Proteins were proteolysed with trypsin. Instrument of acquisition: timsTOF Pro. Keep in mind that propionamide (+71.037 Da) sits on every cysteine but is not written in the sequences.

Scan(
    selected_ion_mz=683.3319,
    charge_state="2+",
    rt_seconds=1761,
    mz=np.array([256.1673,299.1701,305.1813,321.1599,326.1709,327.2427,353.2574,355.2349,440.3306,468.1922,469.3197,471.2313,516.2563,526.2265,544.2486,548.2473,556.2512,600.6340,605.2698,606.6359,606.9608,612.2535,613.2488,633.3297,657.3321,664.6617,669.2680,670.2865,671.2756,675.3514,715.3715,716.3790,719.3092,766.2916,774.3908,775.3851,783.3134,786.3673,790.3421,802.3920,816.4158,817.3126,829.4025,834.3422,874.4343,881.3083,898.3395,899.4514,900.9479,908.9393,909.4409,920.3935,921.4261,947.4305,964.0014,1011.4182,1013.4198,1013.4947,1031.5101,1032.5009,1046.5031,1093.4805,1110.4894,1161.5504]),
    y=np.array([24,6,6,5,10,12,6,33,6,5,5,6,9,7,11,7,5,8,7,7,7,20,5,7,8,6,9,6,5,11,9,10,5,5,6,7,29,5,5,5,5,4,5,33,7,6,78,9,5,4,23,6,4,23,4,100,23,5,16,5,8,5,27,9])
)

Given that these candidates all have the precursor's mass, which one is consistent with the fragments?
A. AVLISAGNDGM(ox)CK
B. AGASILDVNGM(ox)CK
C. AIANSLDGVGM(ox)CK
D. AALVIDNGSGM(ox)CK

D; AALVIDNGSGM(ox)CK.

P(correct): 99%
Matched peaks: y9 at 1011.42, y8 at 898.34, b4 at 355.23, y8-CH4SO at 834.34, y7 at 783.31, y10 at 1110.49, b3 at 256.17, y9-CH4SO at 947.43, y5 at 612.25, y6 at 669.27, y6-CH4SO at 605.27, y5-CH4SO at 548.25, y8-NH3 at 881.31, y7-NH3 at 766.29, y2 at 321.16, y10-NH3 at 1093.48, y3 at 468.19